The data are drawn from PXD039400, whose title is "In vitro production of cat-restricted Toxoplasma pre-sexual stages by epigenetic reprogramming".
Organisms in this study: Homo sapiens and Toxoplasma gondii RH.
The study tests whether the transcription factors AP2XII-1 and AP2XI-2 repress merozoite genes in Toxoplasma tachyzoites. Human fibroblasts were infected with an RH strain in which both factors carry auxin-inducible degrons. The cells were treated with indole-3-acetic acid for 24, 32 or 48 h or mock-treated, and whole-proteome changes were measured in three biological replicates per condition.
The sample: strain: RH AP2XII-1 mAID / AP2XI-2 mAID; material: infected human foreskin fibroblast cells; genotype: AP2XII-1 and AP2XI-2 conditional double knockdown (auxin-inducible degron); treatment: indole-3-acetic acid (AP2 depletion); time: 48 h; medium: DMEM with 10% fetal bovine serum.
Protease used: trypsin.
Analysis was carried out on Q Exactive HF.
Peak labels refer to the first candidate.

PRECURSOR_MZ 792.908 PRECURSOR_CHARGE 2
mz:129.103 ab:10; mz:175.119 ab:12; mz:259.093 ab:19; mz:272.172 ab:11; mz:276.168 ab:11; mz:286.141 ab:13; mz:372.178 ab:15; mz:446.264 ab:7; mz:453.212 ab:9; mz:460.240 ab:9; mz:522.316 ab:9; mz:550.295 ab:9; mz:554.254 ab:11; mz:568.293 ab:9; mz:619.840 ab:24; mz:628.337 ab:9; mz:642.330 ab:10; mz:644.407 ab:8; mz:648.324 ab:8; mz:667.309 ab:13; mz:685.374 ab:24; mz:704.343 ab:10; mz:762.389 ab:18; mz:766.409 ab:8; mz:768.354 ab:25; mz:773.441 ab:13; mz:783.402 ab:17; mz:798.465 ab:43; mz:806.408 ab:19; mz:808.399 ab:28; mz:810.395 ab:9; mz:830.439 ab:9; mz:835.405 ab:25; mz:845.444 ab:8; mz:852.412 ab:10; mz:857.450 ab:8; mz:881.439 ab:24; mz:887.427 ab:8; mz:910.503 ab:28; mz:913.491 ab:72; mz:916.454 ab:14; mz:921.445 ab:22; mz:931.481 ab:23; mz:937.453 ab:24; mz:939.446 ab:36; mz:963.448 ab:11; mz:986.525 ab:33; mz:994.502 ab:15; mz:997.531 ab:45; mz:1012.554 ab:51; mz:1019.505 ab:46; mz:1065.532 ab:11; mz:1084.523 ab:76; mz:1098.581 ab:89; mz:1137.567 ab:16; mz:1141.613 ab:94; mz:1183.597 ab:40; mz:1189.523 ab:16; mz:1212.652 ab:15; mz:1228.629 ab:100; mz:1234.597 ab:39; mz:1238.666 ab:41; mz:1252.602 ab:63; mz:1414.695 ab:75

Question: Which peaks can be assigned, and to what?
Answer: 1228.63 is y10, 1141.61 is y9, 1414.70 is y12, 913.49 is y7, 1012.55 is y8, 798.47 is y6, 685.37 is y5, 286.14 is b3, 175.12 is y1, 272.17 is y2, 522.32 is y4, 648.32 is b12-H2O^2

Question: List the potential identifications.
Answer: {"AVDASEVDIYHLPR": "99%"}
Probable second peptide in the scan: EELLTSHEVVDLAK [z=2] - 259.09 is b2, 372.18 is b3, 446.26 is y4, 773.44 is y7, 810.40 is b7, 910.50 is y8, 939.45 is b8, 997.53 is y9, 1098.58 is y10, 1252.60 is b11